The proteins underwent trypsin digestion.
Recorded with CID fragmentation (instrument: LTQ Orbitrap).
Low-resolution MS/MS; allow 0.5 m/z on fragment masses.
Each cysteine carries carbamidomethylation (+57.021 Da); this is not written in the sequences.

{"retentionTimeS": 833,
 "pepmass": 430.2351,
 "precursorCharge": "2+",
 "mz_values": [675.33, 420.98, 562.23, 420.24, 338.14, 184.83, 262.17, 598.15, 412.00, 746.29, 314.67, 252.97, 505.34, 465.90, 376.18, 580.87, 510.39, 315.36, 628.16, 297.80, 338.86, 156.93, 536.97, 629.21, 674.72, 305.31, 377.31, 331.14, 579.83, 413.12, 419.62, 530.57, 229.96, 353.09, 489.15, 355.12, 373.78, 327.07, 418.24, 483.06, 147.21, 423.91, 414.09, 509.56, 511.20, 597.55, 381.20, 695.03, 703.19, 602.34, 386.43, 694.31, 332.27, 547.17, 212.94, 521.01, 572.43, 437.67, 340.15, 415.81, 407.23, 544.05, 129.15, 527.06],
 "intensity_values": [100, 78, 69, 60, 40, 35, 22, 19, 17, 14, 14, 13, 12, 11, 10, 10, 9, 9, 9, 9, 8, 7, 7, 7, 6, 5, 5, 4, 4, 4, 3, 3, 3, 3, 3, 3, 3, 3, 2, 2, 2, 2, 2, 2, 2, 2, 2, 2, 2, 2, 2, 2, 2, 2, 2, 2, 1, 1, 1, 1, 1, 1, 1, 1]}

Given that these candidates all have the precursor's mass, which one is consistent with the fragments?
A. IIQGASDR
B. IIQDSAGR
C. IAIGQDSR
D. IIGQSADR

C (IAIGQDSR).

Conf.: very high, 99%
Identified fragments: 184.83 b(2), 252.97 y(4)(2+), 262.17 y(2), 338.14 y(6)(2+), 355.12 b(4), 373.78 y(7)(2+), 420.98 parent-H2O(2+), 483.06 b(5), 505.34 y(4), 562.23 y(5), 598.15 b(6), 675.33 y(6), 746.29 y(7)